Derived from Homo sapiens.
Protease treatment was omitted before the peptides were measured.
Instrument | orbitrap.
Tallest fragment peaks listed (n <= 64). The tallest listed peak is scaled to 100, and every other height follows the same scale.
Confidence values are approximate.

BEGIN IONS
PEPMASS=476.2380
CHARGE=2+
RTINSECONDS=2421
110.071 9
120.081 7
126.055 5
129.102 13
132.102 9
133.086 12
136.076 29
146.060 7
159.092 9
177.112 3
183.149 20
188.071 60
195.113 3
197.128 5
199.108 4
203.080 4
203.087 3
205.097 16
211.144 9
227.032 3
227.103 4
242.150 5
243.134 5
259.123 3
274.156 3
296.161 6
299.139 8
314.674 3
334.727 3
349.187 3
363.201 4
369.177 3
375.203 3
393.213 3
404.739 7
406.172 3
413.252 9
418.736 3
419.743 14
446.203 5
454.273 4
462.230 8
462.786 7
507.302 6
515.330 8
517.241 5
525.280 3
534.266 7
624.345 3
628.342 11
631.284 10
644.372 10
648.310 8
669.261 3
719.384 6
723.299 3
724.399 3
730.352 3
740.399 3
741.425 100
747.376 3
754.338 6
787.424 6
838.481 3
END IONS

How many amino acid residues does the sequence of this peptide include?
8 residues long.

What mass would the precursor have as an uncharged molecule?
(m/z − 1.00728) × 2 = 950.461 Da.

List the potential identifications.
1) KYGNANVW - secure

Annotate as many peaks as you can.
136.076 Y immonium
159.092 W immonium
205.097 y1
259.123 b5-NH3(2+)
274.156 b2-H2O
349.187 b3
446.203 b4-NH3
517.241 b5-NH3
534.266 b5
631.284 b6-NH3
648.310 b6
719.384 a7
730.352 b7-NH3
747.376 b7

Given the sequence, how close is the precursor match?
Theory gives m/z 476.2378; the error is then +0.5 ppm.

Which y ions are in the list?
y1.

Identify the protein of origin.
Serine/threonine-protein phosphatase 2A catalytic subunit alpha isoform (PPP2CA, P67775), residues 136 to 143 (shared; other genes: 1).

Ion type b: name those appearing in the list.
b3, b5, b6 and b7.